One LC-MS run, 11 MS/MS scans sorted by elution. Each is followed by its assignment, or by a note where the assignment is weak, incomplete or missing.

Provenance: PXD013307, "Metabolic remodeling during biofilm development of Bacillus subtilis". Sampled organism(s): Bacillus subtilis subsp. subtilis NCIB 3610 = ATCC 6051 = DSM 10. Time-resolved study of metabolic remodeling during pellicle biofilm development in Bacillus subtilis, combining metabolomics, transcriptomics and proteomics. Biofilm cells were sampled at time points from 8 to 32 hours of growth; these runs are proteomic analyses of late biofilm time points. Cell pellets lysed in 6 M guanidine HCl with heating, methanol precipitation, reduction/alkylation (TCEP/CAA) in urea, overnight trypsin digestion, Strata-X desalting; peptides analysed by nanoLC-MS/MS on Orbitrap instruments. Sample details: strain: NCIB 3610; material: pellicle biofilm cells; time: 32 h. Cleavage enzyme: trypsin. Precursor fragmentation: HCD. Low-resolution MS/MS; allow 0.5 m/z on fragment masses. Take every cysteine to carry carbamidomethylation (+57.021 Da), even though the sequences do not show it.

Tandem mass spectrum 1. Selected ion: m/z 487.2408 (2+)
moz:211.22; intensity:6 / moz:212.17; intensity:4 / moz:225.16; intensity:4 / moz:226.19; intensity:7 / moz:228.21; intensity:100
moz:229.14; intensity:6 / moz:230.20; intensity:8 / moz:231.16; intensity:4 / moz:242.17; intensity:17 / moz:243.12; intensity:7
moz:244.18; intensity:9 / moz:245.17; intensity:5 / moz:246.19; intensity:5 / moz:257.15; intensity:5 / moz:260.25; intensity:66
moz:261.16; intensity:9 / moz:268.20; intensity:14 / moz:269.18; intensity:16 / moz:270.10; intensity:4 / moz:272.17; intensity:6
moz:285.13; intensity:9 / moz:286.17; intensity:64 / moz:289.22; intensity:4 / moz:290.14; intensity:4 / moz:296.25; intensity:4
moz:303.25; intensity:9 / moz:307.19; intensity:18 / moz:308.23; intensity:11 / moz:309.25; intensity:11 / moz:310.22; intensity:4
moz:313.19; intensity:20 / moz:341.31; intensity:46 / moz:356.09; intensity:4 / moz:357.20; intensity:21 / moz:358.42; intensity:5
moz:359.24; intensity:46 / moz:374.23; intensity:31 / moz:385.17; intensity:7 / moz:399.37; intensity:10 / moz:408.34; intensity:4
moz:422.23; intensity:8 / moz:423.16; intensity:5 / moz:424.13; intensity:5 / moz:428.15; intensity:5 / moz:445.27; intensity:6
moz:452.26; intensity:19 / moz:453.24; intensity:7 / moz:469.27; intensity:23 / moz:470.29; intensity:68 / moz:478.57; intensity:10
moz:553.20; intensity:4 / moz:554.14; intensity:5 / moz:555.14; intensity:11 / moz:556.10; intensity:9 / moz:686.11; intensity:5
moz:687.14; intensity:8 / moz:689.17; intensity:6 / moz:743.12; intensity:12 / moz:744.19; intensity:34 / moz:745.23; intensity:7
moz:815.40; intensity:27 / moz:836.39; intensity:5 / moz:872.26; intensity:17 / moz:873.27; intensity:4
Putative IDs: no peptide assigned

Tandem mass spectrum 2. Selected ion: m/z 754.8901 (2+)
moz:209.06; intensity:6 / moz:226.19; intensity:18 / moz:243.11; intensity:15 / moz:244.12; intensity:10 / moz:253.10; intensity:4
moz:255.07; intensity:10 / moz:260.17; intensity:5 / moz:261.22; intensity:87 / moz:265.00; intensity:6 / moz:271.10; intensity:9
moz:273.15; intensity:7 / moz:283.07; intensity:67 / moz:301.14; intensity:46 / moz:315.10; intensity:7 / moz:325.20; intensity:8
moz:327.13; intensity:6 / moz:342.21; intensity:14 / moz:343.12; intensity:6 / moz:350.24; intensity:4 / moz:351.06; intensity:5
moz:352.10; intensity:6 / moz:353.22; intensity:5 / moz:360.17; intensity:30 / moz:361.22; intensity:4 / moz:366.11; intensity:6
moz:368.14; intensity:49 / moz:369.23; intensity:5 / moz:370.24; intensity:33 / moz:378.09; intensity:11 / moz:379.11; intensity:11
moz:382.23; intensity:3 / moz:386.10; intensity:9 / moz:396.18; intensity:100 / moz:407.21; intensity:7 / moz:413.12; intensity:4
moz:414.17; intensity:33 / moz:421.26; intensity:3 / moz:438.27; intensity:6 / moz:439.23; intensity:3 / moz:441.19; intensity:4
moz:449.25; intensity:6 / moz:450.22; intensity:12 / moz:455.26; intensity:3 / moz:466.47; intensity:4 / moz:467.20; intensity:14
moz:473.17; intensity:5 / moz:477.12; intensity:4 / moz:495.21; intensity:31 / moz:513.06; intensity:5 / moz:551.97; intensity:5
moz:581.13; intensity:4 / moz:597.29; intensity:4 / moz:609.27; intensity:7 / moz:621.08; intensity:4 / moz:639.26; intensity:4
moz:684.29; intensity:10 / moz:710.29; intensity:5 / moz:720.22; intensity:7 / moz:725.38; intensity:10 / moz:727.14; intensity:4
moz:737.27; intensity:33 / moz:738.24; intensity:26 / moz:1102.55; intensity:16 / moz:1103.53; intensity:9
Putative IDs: unassigned

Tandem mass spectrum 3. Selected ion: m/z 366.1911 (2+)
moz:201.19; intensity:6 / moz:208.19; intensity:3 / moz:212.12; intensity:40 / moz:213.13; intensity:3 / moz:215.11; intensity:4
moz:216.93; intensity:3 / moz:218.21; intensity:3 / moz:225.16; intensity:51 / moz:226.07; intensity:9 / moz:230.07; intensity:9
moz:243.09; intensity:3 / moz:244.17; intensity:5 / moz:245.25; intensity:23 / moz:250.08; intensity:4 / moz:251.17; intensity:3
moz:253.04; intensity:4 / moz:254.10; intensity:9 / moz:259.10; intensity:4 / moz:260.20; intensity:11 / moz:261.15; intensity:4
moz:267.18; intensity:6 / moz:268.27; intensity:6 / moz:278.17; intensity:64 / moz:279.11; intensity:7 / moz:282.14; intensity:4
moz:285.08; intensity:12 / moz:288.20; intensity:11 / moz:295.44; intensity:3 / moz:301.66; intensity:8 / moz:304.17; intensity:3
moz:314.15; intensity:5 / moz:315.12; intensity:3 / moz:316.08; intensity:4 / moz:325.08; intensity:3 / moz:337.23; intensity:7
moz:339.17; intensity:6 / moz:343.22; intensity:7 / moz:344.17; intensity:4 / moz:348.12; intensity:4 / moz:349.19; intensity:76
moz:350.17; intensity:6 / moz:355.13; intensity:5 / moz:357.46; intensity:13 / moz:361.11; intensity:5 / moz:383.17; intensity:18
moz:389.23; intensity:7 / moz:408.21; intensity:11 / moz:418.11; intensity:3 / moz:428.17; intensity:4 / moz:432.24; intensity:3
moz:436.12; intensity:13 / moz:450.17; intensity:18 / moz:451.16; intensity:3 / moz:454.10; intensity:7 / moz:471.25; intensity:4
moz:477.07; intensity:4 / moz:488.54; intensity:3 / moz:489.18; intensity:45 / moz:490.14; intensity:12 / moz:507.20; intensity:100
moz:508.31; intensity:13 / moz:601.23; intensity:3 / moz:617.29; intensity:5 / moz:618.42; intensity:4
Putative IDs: no confident match

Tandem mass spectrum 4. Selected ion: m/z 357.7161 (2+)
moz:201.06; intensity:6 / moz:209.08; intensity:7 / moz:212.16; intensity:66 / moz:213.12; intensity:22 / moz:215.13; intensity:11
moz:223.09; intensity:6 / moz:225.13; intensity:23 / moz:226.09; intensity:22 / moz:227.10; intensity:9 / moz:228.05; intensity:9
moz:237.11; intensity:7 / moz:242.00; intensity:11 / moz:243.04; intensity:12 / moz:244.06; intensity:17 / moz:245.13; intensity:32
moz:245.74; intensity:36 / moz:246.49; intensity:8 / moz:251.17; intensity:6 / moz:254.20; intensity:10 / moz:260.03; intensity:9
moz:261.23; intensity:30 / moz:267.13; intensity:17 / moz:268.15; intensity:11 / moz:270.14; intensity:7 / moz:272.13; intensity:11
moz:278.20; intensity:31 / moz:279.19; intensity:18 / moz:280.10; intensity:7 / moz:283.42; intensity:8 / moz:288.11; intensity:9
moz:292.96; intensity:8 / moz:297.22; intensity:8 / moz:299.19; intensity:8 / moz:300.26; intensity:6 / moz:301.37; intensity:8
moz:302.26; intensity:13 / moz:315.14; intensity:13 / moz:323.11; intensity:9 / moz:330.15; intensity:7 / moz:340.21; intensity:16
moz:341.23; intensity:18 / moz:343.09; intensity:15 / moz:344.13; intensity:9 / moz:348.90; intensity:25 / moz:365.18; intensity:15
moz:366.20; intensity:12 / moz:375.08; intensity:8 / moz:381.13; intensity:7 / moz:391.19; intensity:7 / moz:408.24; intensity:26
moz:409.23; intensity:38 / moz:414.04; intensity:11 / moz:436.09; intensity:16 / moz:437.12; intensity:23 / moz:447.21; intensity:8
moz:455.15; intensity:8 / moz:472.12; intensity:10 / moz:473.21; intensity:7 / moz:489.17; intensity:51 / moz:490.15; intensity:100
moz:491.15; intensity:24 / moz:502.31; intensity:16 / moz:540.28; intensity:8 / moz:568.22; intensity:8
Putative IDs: unidentified

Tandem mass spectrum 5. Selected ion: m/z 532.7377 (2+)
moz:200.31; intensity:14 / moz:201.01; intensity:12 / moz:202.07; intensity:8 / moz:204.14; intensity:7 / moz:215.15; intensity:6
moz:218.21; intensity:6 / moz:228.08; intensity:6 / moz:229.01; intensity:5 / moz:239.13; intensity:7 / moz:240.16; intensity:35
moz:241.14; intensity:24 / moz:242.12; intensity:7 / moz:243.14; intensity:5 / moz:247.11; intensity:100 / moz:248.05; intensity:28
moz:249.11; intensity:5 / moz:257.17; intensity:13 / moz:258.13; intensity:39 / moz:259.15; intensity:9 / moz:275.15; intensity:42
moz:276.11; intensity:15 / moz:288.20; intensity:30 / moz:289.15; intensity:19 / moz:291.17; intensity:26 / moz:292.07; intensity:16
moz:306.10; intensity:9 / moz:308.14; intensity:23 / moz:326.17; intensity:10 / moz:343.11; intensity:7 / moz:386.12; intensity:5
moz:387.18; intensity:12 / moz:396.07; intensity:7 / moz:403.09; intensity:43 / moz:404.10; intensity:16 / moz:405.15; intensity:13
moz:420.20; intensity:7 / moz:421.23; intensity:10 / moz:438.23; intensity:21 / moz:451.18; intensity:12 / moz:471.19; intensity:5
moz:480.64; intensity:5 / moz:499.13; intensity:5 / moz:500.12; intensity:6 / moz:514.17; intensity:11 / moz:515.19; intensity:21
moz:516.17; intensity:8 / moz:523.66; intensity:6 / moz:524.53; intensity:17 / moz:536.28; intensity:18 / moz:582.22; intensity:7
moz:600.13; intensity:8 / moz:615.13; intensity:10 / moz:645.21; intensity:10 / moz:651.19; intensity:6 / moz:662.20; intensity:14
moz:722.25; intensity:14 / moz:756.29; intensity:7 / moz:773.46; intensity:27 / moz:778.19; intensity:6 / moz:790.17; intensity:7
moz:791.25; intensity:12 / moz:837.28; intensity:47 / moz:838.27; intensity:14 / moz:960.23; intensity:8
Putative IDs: none found

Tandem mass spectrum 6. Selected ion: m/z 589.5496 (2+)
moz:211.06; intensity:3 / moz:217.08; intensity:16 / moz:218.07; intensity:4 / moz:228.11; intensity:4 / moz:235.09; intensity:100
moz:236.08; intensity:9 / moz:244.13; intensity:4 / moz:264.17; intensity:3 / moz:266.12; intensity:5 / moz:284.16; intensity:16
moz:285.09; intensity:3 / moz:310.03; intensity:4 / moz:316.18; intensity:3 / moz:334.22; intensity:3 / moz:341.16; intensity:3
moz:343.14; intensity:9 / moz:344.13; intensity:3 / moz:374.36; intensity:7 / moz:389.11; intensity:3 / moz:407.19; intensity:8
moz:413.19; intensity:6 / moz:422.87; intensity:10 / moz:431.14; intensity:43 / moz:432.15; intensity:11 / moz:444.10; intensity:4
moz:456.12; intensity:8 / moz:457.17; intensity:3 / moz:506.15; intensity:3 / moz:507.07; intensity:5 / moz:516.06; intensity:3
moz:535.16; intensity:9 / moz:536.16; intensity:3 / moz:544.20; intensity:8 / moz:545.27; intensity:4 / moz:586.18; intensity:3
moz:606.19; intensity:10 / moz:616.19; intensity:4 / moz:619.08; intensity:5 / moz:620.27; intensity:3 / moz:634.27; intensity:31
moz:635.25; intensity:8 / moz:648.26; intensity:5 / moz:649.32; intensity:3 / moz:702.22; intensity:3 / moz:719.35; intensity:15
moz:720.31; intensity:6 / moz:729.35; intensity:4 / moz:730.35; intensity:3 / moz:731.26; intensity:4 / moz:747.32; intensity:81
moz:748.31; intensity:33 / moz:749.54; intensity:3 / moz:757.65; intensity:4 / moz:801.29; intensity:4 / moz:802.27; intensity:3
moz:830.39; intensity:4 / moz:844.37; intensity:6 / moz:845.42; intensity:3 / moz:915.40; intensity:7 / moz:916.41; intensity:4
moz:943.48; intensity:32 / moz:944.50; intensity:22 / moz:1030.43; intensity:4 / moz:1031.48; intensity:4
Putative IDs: not identified

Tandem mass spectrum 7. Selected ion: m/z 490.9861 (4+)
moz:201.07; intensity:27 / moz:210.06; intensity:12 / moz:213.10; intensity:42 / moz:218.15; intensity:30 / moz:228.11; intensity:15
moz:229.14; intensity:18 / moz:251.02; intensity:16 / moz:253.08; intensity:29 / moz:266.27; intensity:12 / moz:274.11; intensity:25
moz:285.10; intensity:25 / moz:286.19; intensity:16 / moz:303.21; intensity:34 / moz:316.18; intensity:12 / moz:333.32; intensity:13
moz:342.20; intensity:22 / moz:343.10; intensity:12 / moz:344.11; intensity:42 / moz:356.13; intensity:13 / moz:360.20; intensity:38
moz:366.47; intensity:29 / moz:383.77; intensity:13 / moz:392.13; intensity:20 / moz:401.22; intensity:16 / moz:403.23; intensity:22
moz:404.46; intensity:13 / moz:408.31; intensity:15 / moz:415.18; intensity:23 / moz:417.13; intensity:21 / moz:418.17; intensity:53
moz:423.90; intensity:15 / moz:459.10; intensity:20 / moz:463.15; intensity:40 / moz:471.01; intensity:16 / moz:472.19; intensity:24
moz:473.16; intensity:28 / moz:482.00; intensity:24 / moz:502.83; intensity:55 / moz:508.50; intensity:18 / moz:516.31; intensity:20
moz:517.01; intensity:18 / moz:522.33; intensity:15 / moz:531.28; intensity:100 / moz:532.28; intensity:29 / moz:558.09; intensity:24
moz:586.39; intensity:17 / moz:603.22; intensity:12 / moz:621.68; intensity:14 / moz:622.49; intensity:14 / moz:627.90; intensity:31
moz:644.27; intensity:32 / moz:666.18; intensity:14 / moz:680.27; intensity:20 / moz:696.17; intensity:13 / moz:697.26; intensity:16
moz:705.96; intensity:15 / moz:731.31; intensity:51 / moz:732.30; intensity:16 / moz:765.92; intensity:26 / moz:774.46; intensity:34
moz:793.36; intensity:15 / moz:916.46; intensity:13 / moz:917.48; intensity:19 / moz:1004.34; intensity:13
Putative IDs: unknown

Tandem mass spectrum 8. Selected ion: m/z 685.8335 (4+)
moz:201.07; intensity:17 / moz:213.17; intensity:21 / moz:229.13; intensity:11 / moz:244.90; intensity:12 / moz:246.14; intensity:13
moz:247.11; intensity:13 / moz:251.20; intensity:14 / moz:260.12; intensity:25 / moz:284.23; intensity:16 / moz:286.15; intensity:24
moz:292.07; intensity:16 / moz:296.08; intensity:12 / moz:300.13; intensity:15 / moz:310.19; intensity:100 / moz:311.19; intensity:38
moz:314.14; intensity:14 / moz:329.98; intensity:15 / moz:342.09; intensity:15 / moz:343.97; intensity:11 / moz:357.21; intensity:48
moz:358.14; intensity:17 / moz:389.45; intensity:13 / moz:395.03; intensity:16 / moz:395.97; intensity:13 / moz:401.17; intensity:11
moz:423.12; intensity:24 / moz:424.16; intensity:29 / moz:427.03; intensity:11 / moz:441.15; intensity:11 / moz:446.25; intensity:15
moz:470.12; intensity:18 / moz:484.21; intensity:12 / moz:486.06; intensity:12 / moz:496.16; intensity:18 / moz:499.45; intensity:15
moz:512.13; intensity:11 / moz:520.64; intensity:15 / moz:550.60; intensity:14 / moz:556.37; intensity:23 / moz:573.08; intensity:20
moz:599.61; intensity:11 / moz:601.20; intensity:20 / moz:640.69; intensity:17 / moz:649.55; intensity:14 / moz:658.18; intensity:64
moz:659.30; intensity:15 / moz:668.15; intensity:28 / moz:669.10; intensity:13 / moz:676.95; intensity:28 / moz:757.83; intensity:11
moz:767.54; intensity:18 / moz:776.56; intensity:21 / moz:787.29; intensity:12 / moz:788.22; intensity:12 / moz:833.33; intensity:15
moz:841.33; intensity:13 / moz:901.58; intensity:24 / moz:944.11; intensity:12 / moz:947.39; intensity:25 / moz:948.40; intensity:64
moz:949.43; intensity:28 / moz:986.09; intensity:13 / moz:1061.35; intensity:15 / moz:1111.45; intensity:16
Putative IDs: no reliable match

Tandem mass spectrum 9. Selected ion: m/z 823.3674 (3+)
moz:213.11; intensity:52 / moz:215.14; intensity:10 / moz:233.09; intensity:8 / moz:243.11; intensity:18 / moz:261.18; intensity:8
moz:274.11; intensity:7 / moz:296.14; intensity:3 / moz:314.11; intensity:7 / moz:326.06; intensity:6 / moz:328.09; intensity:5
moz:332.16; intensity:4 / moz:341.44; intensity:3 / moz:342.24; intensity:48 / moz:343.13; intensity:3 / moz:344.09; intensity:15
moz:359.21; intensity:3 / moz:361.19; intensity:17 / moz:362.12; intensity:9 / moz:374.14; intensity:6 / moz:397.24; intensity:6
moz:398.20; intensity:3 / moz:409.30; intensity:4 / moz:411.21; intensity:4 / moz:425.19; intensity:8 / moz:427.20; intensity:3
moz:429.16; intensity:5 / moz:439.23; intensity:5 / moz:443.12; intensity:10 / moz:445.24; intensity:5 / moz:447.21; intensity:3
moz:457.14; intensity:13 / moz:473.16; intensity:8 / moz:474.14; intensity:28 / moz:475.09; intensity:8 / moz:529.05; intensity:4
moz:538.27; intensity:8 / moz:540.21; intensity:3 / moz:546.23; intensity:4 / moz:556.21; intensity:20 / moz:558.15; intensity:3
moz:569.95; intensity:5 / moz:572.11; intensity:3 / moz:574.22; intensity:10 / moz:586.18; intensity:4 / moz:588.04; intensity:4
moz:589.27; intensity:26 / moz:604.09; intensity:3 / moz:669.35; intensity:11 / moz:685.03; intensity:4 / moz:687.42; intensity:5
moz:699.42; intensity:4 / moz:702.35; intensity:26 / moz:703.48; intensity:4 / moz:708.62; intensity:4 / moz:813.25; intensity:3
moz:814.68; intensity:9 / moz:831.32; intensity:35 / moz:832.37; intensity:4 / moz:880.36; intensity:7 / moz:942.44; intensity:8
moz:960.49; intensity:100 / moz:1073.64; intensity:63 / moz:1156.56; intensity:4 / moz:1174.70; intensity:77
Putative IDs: no reliable match

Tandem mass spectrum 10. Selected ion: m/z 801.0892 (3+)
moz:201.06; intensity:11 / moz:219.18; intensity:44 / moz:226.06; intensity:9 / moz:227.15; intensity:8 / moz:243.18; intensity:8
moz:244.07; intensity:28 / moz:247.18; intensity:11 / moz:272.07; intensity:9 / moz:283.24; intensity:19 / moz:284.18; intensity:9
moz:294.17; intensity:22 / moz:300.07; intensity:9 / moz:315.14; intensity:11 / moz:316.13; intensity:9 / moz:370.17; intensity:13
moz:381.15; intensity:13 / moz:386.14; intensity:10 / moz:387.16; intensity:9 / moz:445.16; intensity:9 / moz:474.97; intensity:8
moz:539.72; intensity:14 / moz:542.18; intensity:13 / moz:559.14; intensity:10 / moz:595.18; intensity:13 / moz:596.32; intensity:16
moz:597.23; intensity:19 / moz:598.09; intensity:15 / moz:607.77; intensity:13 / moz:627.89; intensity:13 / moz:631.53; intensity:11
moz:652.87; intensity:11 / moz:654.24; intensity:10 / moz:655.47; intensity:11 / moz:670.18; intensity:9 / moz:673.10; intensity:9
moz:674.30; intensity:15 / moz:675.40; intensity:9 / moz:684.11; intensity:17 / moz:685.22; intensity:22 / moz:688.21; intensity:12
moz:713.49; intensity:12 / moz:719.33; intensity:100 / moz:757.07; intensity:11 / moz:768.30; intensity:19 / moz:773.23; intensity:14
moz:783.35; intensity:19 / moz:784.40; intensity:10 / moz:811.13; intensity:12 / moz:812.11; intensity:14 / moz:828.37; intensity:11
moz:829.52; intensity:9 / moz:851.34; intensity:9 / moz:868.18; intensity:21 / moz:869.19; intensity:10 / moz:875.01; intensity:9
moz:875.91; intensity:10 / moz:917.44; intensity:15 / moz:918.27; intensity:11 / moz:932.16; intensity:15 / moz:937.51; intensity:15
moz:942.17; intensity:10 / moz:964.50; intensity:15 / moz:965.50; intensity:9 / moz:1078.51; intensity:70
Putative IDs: {"VFPGKSEEEAIHLLWEEIFK": 0.35}
Peaks accounted for: 294.17 is y2, 851.34 is y6, 964.50 is y7, 1078.51 is y18^2+, 247.18 is b2, 219.18 is a2, 719.33 is b13^2+ or y18^3+, 965.50 is y7 M+1

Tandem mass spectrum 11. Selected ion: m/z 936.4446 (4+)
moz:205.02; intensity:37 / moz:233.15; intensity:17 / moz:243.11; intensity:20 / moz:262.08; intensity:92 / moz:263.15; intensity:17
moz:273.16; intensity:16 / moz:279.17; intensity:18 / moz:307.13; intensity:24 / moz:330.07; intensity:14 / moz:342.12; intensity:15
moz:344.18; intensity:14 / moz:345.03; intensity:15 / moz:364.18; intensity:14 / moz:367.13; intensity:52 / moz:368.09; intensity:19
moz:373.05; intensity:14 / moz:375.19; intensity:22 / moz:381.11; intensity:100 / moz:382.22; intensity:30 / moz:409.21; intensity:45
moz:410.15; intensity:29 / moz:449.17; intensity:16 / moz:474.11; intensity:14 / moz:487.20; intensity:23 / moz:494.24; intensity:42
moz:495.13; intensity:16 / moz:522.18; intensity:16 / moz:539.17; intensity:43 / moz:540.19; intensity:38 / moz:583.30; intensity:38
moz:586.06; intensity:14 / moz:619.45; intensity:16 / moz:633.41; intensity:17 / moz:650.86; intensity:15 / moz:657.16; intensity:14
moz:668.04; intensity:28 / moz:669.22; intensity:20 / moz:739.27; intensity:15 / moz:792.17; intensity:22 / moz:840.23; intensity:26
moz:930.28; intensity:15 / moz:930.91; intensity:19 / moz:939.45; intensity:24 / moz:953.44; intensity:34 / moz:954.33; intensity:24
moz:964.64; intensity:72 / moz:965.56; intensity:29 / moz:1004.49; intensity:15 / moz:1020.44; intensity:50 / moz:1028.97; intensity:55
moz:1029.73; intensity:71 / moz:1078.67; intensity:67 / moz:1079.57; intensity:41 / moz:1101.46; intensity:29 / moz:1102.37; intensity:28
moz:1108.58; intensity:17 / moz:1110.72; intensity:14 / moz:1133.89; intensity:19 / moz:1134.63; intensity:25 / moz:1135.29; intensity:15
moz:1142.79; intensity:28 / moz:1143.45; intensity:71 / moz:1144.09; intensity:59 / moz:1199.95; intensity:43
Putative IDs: no confident match